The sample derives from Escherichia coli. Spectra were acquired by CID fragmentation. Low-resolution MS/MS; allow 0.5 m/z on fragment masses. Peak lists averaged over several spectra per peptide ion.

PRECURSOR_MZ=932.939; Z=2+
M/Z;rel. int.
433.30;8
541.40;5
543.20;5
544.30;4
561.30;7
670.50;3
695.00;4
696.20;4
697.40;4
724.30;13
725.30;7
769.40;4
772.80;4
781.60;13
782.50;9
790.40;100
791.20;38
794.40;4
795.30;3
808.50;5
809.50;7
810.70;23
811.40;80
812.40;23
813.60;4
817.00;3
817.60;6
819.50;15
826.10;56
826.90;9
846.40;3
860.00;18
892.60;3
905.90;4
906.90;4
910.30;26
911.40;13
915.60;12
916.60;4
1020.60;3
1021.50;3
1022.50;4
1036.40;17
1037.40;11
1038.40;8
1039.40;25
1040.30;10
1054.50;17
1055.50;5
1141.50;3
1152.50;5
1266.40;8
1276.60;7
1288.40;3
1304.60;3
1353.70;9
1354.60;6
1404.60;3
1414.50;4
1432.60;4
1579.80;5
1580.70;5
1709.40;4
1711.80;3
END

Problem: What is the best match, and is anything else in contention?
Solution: LTAPESNLEVSYQNYH
Certainty: 99%

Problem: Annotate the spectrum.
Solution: y3 = 433.30, y4-H2O = 543.20, y4 = 561.30, y5 = 724.30, y5 M+1 = 725.30, y13-H2O²⁺ = 781.60, y13²⁺ = 790.40, y6-NH3 = 794.40, b8-H2O = 808.50, b8-NH3 = 809.50, y6 = 811.40, y6 M+1 = 812.40, y14²⁺ = 826.10, y7 = 910.30, y7 M+1 = 911.40, y8-NH3 = 1022.50, b10-H2O = 1036.40, b10-H2O M+1 = 1037.40, y8 = 1039.40, y8 M+1 = 1040.30, b10 = 1054.50, b10 M+1 = 1055.50, b11 = 1141.50, y9 = 1152.50, a12 = 1276.60, b12 = 1304.60, y11 = 1353.70, y11 M+1 = 1354.60, a13 = 1404.60, b13 = 1432.60, y13 = 1579.80, y13 M+1 = 1580.70

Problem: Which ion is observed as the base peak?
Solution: m/z 790.40, ion y13²⁺, the last 13 residues (PESNLEVSYQNYH), charge 2+.

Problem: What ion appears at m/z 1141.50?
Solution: m/z 1141.50 represents b11, namely the first 11 residues (LTAPESNLEVS), charge 1+.

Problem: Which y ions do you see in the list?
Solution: y3, y4, y5, y6, y7, y8, y9, y11, y13 and y14.

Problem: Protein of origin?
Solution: Protein YdgA (ydgA, P77804), residues 46 to 61.